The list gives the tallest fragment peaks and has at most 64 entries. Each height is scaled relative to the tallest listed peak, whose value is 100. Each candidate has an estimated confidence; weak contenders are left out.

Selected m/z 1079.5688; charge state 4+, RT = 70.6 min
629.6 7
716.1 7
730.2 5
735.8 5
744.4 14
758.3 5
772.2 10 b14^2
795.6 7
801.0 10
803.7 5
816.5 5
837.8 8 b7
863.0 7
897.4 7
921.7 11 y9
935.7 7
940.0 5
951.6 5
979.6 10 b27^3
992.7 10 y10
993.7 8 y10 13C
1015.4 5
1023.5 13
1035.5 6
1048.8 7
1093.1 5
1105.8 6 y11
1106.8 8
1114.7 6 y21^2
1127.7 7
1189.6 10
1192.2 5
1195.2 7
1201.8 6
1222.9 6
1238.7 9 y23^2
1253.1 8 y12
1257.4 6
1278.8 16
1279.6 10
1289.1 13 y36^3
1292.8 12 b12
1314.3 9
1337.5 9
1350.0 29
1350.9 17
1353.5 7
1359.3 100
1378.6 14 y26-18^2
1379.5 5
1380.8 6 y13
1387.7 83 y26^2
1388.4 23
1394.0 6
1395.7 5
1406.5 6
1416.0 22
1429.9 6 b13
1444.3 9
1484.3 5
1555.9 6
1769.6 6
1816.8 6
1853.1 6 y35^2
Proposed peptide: LLSHC(cam)LLVTLAAHLPAEFTPAVH(cam)ASLDKFLASVSTVLTSK (25%); else LLSHC(cam)LLVTLAAHLPAEFTPAVHASLD(cam)KFLASVSTVLTSK (5%); else something unlisted (70%)
Too few site-determining ions to place the modification firmly.
Precursor neutral mass: 4314.246 Da

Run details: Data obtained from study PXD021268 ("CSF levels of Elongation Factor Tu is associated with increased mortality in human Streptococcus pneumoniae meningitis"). Material from Homo sapiens was analysed. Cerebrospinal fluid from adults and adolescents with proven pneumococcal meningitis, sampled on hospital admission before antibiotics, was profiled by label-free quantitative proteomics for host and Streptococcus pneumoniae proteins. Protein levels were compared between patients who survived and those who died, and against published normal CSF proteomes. The digesting enzyme was trypsin. Instrument and fragmentation method: LTQ Orbitrap, CID. The fragment scans are low resolution (about ±0.5 m/z).